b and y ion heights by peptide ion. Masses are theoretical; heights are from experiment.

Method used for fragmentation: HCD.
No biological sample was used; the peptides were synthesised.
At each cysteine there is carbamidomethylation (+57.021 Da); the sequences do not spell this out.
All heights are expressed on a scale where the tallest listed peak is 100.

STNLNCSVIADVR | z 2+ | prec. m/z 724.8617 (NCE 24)
175.119[10.5] y1+
189.087[10.2] b2+
274.187[51.1] y2+
303.130[46.1] b3+
389.214[24.1] y3+
416.214[32.6] b4+
460.251[53.2] y4+
517.258[4.5] y9++
530.257[16.0] b5+
573.336[56.2] y5+
573.800[5.6] y10++
630.822[23.0] y11++
672.404[21.9] y6+
681.346[2.9] y12++
690.288[11.8] b6+
759.436[51.7] y7+
777.320[2.4] b7+
876.388[6.0] b8+
919.467[61.7] y8+
989.472[4.8] b9+
1033.510[100.0] y9+
1060.509[2.0] b10+
1146.594[21.5] y10+
1175.536[2.7] b11+
1260.636[8.4] y11+
1274.604[1.0] b12+

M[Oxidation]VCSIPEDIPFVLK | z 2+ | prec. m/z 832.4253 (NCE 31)
147.113[2.3] y1+
247.111[26.0] b2+
260.197[6.2] y2+
359.265[3.3] y3+
407.142[43.5] b3+
494.174[11.1] b4+
506.334[1.4] y4+
529.300[3.7] y9++
603.386[50.2] y5+
607.258[2.4] b5+
716.471[12.7] y6+
831.497[4.6] y7+
948.380[1.1] b8+
960.540[2.5] y8+
1057.593[100.0] y9+
1061.464[0.5] b9+
1170.677[6.6] y10+
1257.709[8.4] y11+
1417.740[9.0] y12+
1516.808[0.4] y13+

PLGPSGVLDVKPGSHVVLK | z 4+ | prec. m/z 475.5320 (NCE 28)
147.113[12.1] y1+
211.144[24.9] b2+
260.197[8.7] y2+
268.166[10.5] b3+
298.200[2.7] y5++
322.203[2.2] y9+++
355.226[21.6] y10+++
359.265[8.8] y3+
393.568[4.4] y11+++
418.753[37.0] y8++
431.263[58.0] y12+++
452.250[4.1] b5+
458.334[7.7] y4+
464.285[5.1] y13+++
481.265[16.5] b15+++
482.801[24.9] y9++
483.293[12.5] y14+++
509.272[58.5] b6+
514.288[5.6] b16+++
532.335[31.5] y10++
544.654[43.5] y16+++
547.310[7.5] b17+++
563.661[52.2] y17+++
580.837[3.2] b12++
585.005[2.9] b18+++
589.848[82.4] y11++
601.356[7.9] y18+++
608.340[61.1] b7+
609.348[18.5] b13++
646.390[100.0] y12++
695.924[6.1] y13++
721.394[8.2] b15++
724.435[16.4] y14++
739.446[3.8] y7+
767.951[33.0] y15++
816.478[4.7] y16++
820.462[2.2] b17++
836.499[58.2] y8+
844.988[6.3] y17++
935.520[2.8] b10+
964.594[3.4] y9+

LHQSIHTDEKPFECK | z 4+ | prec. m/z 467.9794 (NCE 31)
147.113[19.7] y1+
251.150[100.0] b2+
307.143[50.5] y2+
340.657[84.5] y5++
358.696[15.4] b6++
379.209[10.8] b3+
404.705[7.0] y6++
409.219[6.6] b7++
429.554[4.7] b11+++
430.864[18.5] y10+++
436.186[16.8] y3+
466.241[27.9] b4+
466.733[18.2] b8++
469.226[25.4] y7++
497.570[4.5] y12+++
526.740[11.5] y8++
531.254[11.7] b9++
540.256[16.6] y13+++
574.935[6.3] b14+++
577.263[47.8] y9++
579.325[11.2] b5+
583.254[32.7] y4+
585.942[67.9] y14+++
595.302[11.1] b10++
645.793[23.2] y10++
680.307[97.2] y5+
745.851[6.7] y12++
808.402[5.0] y6+
937.445[3.2] y7+
1052.472[3.6] y8+
1153.519[3.2] y9+

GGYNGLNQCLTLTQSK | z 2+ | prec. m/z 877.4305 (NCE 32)
147.113[22.9] y1+
234.145[55.8] y2+
278.114[33.7] b3+
362.203[40.9] y3+
392.156[7.2] b4+
449.178[8.1] b5+
463.251[100.0] y4+
576.335[48.8] y5+
677.383[68.2] y6+
790.467[36.6] y7+
804.363[5.6] b8+
950.498[55.3] y8+
1078.556[22.3] y9+
1192.599[67.2] y10+
1305.683[6.6] y11+
1362.705[26.7] y12+